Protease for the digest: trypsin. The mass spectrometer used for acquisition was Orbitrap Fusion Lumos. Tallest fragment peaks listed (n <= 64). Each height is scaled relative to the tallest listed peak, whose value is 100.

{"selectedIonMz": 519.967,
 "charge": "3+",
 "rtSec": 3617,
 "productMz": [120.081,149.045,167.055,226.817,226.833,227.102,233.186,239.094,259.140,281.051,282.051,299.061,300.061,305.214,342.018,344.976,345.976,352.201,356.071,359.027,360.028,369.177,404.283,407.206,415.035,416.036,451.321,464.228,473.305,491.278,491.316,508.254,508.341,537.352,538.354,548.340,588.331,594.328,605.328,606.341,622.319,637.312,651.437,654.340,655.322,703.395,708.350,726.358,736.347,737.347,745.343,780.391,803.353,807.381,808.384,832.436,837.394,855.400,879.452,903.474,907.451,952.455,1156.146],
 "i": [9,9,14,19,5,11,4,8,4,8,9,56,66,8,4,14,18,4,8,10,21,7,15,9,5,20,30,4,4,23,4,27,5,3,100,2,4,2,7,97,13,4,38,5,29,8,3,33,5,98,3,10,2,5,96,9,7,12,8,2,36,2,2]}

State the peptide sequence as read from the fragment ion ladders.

The precursor sits at m/z 519.967 with charge 3+, so the neutral mass is 1556.879 Da.

Starting from water plus a proton (19.018), the y series reads from the C-terminus:
y1 451.321: +432.303 = K(+304.21)
y2 538.354: +87.033 = S
y3 651.437: +113.083 = L/I
Delta mass, final y ion to intact peptide (MH+): 906.45 = a gap of unknown composition

b series (read from the N-terminus; start 1.007, a proton):
b ion 491.278: +490.271 = tentatively W, or A + D, or E + G, after taking off the terminal +304.21, order unknown
b ion 622.319: +131.041 = M
b ion 737.347: +115.028 = D
b ion 808.384: +71.037 = A
b ion 907.451: +99.067 = V
Going from the last b ion to the whole peptide (MH+ minus water): 632.42 = a gap of unknown composition

The steps fix [gap 490.271]MDAVLSK(tmtpro), where a mass stands for residues that they leave open. L is written for L/I.

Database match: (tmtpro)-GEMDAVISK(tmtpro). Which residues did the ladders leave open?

Gap 490.271 -> (tmtpro)-GE (490.271)
Peptide mass: 1556.873 Da (calculated).

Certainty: 99%
Identified fragments:
305.214: intact tag
451.321: y1
491.278: b2
538.354: y2
594.328: a3
622.319: b3
651.437: y3
737.347: b4
780.391: a5
808.384: b5
879.452: a6
907.451: b6
Looks chimeric with: (tmtpro)-VSDPEAFTMTR [z=3] - y3 407.206, b2 491.316, y4 508.254, b3 606.341, y5 655.322, b4 703.395, y6 726.358, b5 832.436, y7 855.400, b6 903.474, y8 952.455